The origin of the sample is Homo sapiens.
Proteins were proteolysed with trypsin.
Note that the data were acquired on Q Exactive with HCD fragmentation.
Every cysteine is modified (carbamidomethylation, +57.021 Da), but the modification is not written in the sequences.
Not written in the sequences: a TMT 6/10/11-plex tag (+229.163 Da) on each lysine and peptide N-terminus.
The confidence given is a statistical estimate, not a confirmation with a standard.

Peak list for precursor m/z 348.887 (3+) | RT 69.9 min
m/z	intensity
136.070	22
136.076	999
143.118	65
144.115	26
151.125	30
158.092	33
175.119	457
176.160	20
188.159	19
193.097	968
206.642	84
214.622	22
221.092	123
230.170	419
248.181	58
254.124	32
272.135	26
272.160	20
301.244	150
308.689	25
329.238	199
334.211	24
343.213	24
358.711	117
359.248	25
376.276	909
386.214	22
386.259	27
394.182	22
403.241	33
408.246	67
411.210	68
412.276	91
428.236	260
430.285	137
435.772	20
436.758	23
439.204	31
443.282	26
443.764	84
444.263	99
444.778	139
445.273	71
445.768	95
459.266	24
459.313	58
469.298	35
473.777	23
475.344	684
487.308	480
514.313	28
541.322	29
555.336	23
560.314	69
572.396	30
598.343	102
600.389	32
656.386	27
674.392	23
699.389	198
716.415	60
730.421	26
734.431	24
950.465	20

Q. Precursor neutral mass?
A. It is 1043.639 Da, since (m/z − 1.00728) × 3 gives that value.

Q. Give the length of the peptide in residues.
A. Length: 7 residues.

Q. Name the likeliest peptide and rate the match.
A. VTGLNRR
Conf.: fairly confident

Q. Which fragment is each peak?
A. y1 +R (175.12), y6 (716.42), y6++ (358.71), b1 +V (329.24), b2 +T (430.29), b3 +G (487.31), b4 +L (600.39), b6++ +NR (435.77), y1-NH3 (158.09), y3-NH3 (428.24), y3-NH3++ (214.62), y4-NH3 (541.32), y5-NH3 (598.34), y6-NH3 (699.39), b2-H2O (412.28), b3-H2O (469.30), a1 (301.24), a3 (459.31), a4 (572.40), precursor-NH3+++ (343.21), internal-TGL (272.16), intact tag (230.17)

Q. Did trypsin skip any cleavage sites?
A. 1 altogether: after R6.

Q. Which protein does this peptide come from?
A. Polyribonucleotide nucleotidyltransferase 1, mitochondrial (PNPT1, Q8TCS8), residues 440 to 446.

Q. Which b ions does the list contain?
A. b1, b2, b3, b4 and b6.

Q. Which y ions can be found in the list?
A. y1 and y6.